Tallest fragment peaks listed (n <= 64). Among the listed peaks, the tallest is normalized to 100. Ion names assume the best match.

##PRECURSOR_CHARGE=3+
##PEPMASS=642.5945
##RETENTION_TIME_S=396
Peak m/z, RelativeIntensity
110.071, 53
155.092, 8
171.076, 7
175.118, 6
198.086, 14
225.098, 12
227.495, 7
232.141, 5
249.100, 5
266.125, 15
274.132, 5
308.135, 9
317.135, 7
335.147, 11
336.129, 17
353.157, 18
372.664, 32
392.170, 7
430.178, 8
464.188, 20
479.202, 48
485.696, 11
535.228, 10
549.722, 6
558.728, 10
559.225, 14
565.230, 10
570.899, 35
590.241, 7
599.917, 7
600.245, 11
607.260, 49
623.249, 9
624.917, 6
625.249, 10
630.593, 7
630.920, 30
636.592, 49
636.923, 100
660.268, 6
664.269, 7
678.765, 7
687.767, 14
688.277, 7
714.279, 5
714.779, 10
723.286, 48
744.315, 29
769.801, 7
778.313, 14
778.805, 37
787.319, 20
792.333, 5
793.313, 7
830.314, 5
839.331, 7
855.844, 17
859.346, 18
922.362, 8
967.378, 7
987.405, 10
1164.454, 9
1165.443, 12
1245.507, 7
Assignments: 175.118 is y1 +R, 232.141 is y2 +G, 392.170 is y3 +C(cam), 479.202 is y4 +S, 607.260 is y5 +Q, 744.315 is y6 +H, 372.664 is y6²⁺, 859.346 is y7 +D, 430.178 is y7²⁺, 987.405 is y8 +Q, 558.728 is y9²⁺ +E, 623.249 is y10²⁺ +E, 687.767 is y11²⁺ +E, 723.286 is y12²⁺ +A, 787.319 is y13²⁺ +Q, 855.844 is y14²⁺ +H, 570.899 is y14³⁺, 353.157 is b3 +QSH, 660.268 is b11²⁺, 590.241 is y5-NH3, 485.696 is y8-NH3²⁺, 549.722 is y9-H2O²⁺, 678.765 is y11-H2O²⁺, 714.279 is y12-H2O²⁺, 714.779 is y12-NH3²⁺, 778.313 is y13-H2O²⁺, 778.805 is y13-NH3²⁺, 198.086 is b2-H2O, 335.147 is b3-H2O, 336.129 is b3-NH3, 464.188 is b4-NH3, 535.228 is b5-NH3, 664.269 is b6-NH3, 792.333 is b7-H2O, 793.313 is b7-NH3, 922.362 is b8-NH3, 1164.454 is b10-H2O, 1165.443 is b10-NH3, 636.592 is precursor-H2O³⁺, 636.923 is precursor-NH3³⁺, 225.098 is internal SH, 266.125 is internal HQ, 110.071 is Imm-H
Proposed sequence: QSHQAEEEQDHQSC(cam)GR
Chance of being right: 0.99
Other possibilities: nothing close
Chemical formula: C73H112N28O32S | Theoretical neutral mass: 1924.7718 Da | Precursor error: -5.3 ppm | Share of listed intensity explained: 82% | Organism: Bos taurus | Observed mass: 1924.762 Da | Order not fixed by the main ion series: Q1-S2

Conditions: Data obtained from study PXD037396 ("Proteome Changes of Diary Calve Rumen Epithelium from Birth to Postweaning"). Species of origin: Bos taurus. Experimental condition: strain: Holstein; material: rumen epithelium. Protein digestion was performed with trypsin. Instrument and fragmentation method: Q Exactive HF, HCD.